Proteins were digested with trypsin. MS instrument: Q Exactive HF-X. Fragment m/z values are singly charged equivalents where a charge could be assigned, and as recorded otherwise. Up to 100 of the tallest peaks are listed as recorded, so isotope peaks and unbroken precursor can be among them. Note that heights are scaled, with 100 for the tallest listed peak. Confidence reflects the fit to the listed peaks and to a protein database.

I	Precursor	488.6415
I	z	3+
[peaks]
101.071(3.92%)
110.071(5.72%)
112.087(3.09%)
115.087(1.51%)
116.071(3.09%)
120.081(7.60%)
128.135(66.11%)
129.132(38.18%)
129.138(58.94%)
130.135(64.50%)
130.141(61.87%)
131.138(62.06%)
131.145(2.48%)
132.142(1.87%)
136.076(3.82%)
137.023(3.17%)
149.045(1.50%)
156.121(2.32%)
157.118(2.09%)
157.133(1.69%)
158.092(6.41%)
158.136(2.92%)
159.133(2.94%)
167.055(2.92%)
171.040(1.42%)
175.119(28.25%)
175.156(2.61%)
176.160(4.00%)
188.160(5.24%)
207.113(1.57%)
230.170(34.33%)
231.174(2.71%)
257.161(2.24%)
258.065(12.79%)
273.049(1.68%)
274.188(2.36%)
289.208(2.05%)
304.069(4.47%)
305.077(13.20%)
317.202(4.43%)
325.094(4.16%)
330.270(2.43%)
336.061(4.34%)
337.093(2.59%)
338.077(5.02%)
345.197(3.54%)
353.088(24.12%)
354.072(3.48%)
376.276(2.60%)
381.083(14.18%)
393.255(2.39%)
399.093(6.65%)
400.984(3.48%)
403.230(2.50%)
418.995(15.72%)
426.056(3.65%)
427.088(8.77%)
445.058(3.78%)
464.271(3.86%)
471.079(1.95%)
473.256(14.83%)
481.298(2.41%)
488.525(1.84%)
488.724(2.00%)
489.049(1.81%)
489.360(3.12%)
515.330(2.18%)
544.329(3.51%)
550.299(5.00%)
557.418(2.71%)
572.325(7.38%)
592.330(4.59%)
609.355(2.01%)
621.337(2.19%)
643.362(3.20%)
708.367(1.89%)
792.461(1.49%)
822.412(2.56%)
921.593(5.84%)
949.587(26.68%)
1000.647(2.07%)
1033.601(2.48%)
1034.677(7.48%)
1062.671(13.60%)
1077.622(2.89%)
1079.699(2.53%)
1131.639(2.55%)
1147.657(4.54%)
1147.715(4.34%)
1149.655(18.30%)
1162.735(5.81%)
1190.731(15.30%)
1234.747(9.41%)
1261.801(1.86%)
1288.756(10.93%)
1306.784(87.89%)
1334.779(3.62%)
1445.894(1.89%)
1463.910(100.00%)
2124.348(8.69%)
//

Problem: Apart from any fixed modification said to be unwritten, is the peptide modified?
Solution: Yes, specifically a TMT 6/10/11-plex tag on the N-terminus and a TMT 6/10/11-plex tag on K4.

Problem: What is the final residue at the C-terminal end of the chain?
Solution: R (arginine).

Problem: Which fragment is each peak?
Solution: 175.119 y1 +R; 274.188 y2 +V; 515.330 y4 +IQ; 1000.647 y6 +QK(tmt); 1147.715 y7 +F; 317.202 b1 +(tmt)-S; 464.271 b2 +F; 592.330 b3 +Q; 949.587 b4 +K(tmt); 1062.671 b5 +I; 1190.731 b6 +Q; 158.092 y1-NH3; 257.161 y2-NH3; 289.208 a1; 921.593 a4; 1034.677 a5; 1162.735 a6; 1463.910 precursor; 101.071 imm. Q; 112.087 imm. R-NH3; 120.081 imm. F; 230.170 tag ion; 128.135 tag reporter; 129.132 tag reporter; 129.138 tag reporter; 130.135 tag reporter; 130.141 tag reporter; 131.138 tag reporter; 131.145 tag reporter; 132.142 tag reporter M+1; 231.174 tag ion M+1

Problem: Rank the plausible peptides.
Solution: (tmt)-SFQK(tmt)IQVR [almost certain, 99%]

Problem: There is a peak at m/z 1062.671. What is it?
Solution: At m/z 1062.671: b5, corresponding to the first 5 residues (SFQKI), charge 1+.